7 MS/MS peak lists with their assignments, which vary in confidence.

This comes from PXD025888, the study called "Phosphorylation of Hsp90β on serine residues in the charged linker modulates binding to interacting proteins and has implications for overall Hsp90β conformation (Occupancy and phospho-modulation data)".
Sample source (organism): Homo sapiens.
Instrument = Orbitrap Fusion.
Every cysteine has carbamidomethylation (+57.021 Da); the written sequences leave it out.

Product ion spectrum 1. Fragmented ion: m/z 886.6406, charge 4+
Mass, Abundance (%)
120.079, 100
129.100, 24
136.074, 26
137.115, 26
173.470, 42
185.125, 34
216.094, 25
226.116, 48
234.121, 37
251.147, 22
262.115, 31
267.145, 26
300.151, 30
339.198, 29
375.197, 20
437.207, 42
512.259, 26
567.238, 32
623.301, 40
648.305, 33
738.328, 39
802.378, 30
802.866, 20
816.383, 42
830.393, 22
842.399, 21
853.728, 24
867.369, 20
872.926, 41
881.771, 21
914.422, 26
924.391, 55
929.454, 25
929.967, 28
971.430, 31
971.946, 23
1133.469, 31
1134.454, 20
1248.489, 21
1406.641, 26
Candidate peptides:
1. NFLHLTDK(+8)DGEQPQILLEDS(ph)S(ph)AGEDSVHDR(+10) (0.99)
Calculated monoisotopic mass: 3542.5359 Da; Error: -0.7 ppm; From protein: Ubiquitin carboxyl-terminal hydrolase 47 (USP47, Q96K76); Order not fixed by the main ion series: N1-F2, L5-E11, P13-Q14, L17-A22, S26-V27
Annotation: 120.079 is immonium F, 185.125 is y1, 226.116 is int QP, 234.121 is a2, 251.147 is int LH, 262.115 is b2, 300.151 is y2, 339.198 is int PQI, 375.197 is b3, 437.207 is y3, 512.259 is b4, 623.301 is y5, 738.328 is y6, 816.383 is b14 2+, 867.369 is y7, 872.926 is b15 2+, 924.391 is y8, 929.454 is b16 2+, 929.967 is b16 2+ iso1, 1133.469 is y19 2+, 1406.641 is b12

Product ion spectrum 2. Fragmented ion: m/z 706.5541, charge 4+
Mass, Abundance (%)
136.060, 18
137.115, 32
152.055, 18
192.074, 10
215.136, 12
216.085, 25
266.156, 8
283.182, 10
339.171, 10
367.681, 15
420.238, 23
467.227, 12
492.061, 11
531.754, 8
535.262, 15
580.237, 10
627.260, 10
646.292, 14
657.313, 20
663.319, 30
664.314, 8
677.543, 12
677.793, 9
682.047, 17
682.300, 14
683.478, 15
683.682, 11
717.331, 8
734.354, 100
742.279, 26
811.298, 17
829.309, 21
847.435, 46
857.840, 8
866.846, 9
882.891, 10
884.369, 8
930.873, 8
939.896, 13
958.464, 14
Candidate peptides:
1. K(+8)SDGACDSPSS(ph)DK(+8)ENSSQIAQDHQK(+8) (0.25)
2. K(+8)SDGACDSPS(ph)SDK(+8)ENSSQIAQDHQK(+8) (0.20)
3. K(+8)SDGACDSPSSDK(+8)ENS(ph)SQIAQDHQK(+8) (0.20)
4. K(+8)SDGACDS(ph)PSSDK(+8)ENSSQIAQDHQK(+8) (0.20)
From protein: Tyrosine-protein kinase BAZ1B (BAZ1B, Q9UIG0)
Annotation for the leading candidate: 137.115 is y1-H2O, 266.156 is y2-NH3, 283.182 is y2, 339.171 is b3, 367.681 is y6 2+, 420.238 is y3, 467.227 is b5, 535.262 is y4, 627.260 is b6, 646.292 is y5-NH3, 663.319 is y5, 664.314 is y5 iso1, 682.047 is precursor-H3PO4 4+, 682.300 is precursor-H3PO4 4+ iso1, 717.331 is y6-NH3, 734.354 is y6, 742.279 is b7, 811.298 is b8-H2O, 829.309 is b8, 847.435 is y7, 958.464 is y8-NH3

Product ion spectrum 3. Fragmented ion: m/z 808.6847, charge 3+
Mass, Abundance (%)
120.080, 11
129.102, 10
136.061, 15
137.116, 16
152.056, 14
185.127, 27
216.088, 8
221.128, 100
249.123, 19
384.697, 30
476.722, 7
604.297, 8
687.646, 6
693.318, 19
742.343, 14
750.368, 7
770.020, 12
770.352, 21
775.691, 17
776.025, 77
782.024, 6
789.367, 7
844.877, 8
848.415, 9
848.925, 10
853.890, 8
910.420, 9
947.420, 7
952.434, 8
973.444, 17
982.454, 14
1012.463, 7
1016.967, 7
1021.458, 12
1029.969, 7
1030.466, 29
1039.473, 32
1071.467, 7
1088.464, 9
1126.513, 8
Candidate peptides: unassigned

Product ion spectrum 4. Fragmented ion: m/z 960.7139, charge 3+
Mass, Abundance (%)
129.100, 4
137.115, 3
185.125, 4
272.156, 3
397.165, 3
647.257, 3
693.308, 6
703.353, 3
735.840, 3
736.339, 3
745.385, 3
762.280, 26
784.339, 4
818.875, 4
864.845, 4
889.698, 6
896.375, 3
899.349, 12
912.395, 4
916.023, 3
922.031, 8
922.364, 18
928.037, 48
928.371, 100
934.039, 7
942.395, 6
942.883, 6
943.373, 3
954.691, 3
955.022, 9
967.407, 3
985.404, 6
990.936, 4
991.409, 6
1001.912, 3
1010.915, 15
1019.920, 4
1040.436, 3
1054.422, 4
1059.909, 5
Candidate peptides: unidentified

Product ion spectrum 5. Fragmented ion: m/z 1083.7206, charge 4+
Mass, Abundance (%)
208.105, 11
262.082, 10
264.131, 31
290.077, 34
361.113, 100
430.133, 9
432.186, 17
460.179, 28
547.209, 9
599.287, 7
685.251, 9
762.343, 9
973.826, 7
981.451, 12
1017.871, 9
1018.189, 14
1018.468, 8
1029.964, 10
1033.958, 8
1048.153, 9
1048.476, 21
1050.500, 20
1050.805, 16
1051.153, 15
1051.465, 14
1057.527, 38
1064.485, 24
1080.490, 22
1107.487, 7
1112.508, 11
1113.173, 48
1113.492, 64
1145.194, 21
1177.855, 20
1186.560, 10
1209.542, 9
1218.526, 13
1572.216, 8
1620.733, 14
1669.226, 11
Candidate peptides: not identified

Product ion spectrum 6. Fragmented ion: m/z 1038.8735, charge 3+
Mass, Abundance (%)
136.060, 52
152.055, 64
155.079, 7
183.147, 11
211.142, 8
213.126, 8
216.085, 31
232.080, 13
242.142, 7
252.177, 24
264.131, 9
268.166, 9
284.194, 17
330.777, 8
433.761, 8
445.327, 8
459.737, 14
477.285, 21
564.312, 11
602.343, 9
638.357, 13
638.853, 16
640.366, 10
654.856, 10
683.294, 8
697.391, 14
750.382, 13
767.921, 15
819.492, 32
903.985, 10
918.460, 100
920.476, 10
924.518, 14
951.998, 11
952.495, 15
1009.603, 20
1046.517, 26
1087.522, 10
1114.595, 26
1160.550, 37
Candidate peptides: no confident match

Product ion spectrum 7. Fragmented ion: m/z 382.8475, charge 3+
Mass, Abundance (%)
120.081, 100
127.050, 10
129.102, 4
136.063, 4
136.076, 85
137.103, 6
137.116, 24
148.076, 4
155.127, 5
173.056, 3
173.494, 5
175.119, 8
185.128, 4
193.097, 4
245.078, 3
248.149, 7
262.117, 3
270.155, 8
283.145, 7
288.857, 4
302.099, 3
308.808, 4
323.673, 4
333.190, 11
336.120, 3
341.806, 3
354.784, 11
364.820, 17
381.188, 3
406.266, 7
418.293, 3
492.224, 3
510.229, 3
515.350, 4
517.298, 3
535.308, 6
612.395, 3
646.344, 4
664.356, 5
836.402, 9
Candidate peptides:
1. FYGDEEK(+8)DK(+8) (0.99)
Calculated monoisotopic mass: 1145.5212 Da; Error: -0.4 ppm; From protein: Calreticulin (CALR, P27797); Order not fixed by the main ion series: F1-Y2, G3-D4
Annotation: 120.081 is immonium F, 136.076 is immonium Y, 137.116 is y1-H2O, 155.127 is y1, 173.056 is int GD, 245.078 is int DE, 270.155 is y2, 283.145 is a2, 302.099 is int GDE, 323.673 is y5-H2O 2+, 336.120 is int YGD, 381.188 is y6-H2O 2+, 406.266 is y3, 510.229 is int DEEK(+8), 517.298 is y4-H2O, 535.308 is y4, 646.344 is y5-H2O, 664.356 is y5, 836.402 is y7